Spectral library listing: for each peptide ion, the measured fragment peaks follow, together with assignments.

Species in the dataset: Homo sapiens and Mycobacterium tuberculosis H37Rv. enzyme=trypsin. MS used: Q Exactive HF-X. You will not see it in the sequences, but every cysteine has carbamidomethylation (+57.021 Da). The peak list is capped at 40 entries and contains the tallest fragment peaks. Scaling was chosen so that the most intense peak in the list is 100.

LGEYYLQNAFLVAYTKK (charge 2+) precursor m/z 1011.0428
```text
102.055|17 imm E,
110.072|15,
120.081|24 imm F,
129.102|79 y1-H2O+,
136.076|100 imm Y,
147.113|23 y1+,
171.113|43 b2+,
183.149|27,
230.150|20 int TK,
244.165|14,
249.160|18,
261.156|14,
275.208|20 y2+,
293.113|20 int EY,
299.139|24 int YY-CO,
300.155|75 b3+,
326.171|26,
327.133|31 int YY,
350.134|50 int GEY,
376.255|25 y3+,
418.197|25,
435.223|30 a4+,
463.219|36 b4+,
513.197|15 int GEYY,
539.319|39 y4+,
581.260|17,
586.331|53,
598.287|29 a5+,
610.356|60 y5+,
626.281|24 b5+,
709.425|31 y6+,
822.509|26 y7+,
893.470|16,
969.575|31 y8+,
1040.613|31 y9+,
1154.658|63 y10+,
1265.691|32 y11-NH3+,
1282.717|59 y11+,
1395.801|63 y12+,
1558.865|28 y13+
```
Probability: 0.99

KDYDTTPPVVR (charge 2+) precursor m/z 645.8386
```text
101.108|13 a1+,
110.072|15,
129.102|100,
130.065|43,
136.076|18 imm Y,
147.113|13,
159.092|55,
175.119|27 y1+,
187.144|12,
217.082|13 int DT,
226.118|27 b2-H2O+,
227.103|12 b2-NH3+,
244.129|28 b2+,
247.108|16,
265.118|33,
290.095|13,
391.143|11,
407.192|13 b3+,
522.219|17 b4+,
550.334|11 y5-NH3+,
567.361|99 y5+,
598.294|12,
623.315|10,
636.836|13 precursor-H2O++,
637.335|16 precursor-H2O++ isotope,
668.409|32 y6+,
699.342|11,
710.346|19,
724.316|11 b6+,
769.456|67 y7+,
781.382|13,
786.374|33,
884.483|44 y8+,
896.412|11,
899.459|10,
997.462|12,
1000.505|17,
1047.547|67 y9+,
1103.513|14,
1162.574|71 y10+
```
Probability: 0.99